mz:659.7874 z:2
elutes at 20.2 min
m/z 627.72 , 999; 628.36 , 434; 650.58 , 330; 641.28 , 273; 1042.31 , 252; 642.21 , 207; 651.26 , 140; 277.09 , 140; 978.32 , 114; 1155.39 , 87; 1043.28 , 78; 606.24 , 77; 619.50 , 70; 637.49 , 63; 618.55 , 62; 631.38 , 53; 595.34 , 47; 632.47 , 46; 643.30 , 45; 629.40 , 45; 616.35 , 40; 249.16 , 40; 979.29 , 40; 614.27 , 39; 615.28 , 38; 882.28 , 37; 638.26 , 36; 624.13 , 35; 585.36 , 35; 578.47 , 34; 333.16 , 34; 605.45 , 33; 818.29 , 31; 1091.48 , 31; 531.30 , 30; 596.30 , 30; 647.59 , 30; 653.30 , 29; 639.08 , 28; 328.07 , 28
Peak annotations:
mz,ion
249.16,a2
277.09,b2
333.16,y3
606.24,y5
650.58,p-H2O^2
882.28,y7
1042.31,y8
1043.28,b8
1155.39,y9
Best match: [Delta:H(2)C(2)]-HLC[Carbamidomethyl]M[Oxidation]EC[Carbamidomethyl]LGTR
Probability: 0.85
Other possibilities: other, 0.15
Precursor mass error: -1.9 ppm
Intensity explained: 25%
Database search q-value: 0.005
Precursor neutral mass: 1317.560 Da
Stretches of unproven order: M4-E5, C6-L7, T9-R10

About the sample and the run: Measured on Orbitrap Fusion ETD (CID). MS2 resolution: low (0.5 m/z tolerance). Origin: chemical peptide synthesis.